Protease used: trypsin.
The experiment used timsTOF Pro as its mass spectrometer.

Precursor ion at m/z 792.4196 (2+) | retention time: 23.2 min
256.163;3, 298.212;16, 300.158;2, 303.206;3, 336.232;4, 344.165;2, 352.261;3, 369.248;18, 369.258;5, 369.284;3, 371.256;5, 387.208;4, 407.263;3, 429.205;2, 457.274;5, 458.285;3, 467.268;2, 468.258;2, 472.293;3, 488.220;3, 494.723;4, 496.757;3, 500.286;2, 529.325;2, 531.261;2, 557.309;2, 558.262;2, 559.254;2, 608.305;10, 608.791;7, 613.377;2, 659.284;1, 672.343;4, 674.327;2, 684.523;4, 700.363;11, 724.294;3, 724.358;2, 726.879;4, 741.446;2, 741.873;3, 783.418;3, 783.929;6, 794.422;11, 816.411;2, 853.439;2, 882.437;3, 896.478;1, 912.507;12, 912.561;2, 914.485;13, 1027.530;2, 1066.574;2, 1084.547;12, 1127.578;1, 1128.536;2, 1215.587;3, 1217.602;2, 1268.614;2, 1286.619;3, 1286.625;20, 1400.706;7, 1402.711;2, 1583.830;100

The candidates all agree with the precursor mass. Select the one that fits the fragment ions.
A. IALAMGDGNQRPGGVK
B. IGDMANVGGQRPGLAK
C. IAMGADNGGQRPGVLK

A = IALAMGDGNQRPGGVK.

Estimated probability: 99%
Peaks accounted for: 256.163 = int ALA | 298.212 = b3 | 303.206 = y3 | 369.248 = b4 | 387.208 = int ALAM | 457.274 = y5 | 472.293 = a5 | 500.286 = b5 | 557.309 = b6 | 608.305 = y12^2+ | 613.377 = y6 | 672.343 = b7 | 700.363 = y14^2+ | 726.879 = y15-H2O^2+ | 741.446 = y7 | 783.418 = precursor-H2O^2+ | 912.507 = y9 | 1027.530 = y10 | 1084.547 = y11 | 1127.578 = b11 | 1215.587 = y12 | 1268.614 = y13-H2O | 1286.625 = y13 | 1583.830 = precursor